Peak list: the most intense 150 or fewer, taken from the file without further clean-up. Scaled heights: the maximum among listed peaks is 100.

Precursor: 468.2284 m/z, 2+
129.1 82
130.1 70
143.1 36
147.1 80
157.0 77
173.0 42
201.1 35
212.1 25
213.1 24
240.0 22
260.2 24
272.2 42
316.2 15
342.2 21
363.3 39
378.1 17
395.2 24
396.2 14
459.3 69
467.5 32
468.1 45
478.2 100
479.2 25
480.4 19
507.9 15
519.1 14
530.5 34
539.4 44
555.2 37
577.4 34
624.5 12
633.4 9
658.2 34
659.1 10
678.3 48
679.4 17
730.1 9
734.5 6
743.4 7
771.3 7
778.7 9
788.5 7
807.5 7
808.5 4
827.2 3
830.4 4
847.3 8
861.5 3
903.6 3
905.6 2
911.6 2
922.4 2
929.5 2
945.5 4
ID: QETVDCLK
Confidence in the match: confident
PTMs: none
Elemental formula: C38H66N10O15S
Calculated mass: 934.4430 Da
Explained intensity: 47%
Cleavages seen: 7 of 7
Measured neutral mass: 934.442 Da
Peak labels:
| m/z | ion |
|---|---|
| 147.1 | y1 |
| 260.2 | y2 |
| 363.3 | y3 |
| 478.2 | y4 |
| 577.4 | y5 |
| 678.3 | y6 |
| 807.5 | y7 |
| 129.1 | y1-H2O |
| 395.2 | y7-H2O(2+) |
| 240.0 | b2-H2O |
| 342.2 | b3-NH3 |
| 658.2 | b6-H2O |
| 771.3 | b7-H2O |
| 459.3 | precursor-H2O(2+) |
| 479.2 | y4 13C |
| 659.1 | b6-H2O 13C |
| 679.4 | y6 13C |
| 808.5 | y7 13C |

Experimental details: Organism: Mus musculus. Experimental condition: strain: Swiss; material: brain synaptic membrane fraction; time: postnatal day 15. The proteins were cleaved with trypsin. The instrument in this experiment was Orbitrap Fusion; ions were fragmented by HCD. The fragment scans are low resolution (about ±0.5 m/z).